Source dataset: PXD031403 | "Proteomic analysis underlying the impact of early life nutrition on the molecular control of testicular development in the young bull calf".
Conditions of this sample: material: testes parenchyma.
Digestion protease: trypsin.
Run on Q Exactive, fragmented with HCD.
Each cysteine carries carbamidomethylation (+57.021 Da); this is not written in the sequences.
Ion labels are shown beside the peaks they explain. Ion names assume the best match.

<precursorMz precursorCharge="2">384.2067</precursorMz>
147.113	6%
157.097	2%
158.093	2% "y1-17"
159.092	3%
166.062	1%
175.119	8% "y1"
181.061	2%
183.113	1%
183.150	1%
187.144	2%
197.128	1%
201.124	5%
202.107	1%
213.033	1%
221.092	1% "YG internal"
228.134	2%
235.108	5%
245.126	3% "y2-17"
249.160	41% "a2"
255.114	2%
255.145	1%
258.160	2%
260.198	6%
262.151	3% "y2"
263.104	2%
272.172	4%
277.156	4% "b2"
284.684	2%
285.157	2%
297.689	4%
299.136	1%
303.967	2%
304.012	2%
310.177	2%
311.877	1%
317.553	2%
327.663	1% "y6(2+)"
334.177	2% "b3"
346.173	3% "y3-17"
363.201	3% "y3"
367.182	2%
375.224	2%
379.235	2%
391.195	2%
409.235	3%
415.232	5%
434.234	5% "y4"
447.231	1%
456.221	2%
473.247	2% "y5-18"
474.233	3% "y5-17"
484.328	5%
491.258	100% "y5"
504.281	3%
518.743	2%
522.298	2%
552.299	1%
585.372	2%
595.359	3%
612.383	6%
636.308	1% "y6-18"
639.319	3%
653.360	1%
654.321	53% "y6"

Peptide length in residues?
7 residues.

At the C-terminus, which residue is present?
R = arginine.

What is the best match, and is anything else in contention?
IYGATSR
Est. probability: 0.99